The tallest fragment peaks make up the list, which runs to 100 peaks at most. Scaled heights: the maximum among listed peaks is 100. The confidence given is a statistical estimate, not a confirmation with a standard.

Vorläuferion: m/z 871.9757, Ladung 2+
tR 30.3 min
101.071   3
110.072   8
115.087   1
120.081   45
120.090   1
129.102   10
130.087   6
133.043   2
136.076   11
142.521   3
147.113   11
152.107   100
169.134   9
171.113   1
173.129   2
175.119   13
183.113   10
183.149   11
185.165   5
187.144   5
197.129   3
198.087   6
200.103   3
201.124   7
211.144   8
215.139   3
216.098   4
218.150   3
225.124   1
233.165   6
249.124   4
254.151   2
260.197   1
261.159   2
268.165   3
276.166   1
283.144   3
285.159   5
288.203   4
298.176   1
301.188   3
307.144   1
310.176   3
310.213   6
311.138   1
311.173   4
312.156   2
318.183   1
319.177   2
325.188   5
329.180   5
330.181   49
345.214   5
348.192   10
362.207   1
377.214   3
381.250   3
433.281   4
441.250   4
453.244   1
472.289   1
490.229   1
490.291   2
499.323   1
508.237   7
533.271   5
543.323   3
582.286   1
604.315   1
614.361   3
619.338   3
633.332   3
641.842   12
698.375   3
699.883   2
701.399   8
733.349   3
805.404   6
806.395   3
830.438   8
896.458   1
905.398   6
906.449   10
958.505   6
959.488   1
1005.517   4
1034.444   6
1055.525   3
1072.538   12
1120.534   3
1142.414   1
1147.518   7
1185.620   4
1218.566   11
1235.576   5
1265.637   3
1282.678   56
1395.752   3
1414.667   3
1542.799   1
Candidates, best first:
1. VTFLPINQESAATK(cr)R (almost certain, 99%)
Mods: crotonylation on K14
Protein: Periplasmic murein peptide-binding protein MppA (mppA, P77348)
Protein's organism: Escherichia coli
Order not shown by the fragments: V1-T2, T13-K14
What each peak is: 175.119: y1, 472.289: y3, 543.323: y4, 614.361: y5, 701.399: y6, 830.438: y7, 958.505: y8, 1072.538: y9, 1185.620: y10, 1282.678: y11, 641.842: y11(2+), 1395.752: y12, 698.375: y12(2+), 201.124: b2, 348.192: b3, 1055.525: y9-17, 1265.637: y11-17, 633.332: y11-17(2+), 183.113: b2-18, 330.181: b3-18, 173.129: a2, 325.188: PIN internal, 362.207: TFL internal, 453.244: PINQ internal, 582.286: PINQE internal, 101.071: immonium Q, 120.081: immonium F

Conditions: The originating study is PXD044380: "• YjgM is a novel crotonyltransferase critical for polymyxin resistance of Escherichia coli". The origin of the sample is Escherichia coli. The sample: material: whole-cell protein; genotype: wild type; extract: crotonyl-lysine peptide enrichment. The proteins were cleaved with trypsin. Fragment spectra were generated by HCD and measured on Q Exactive.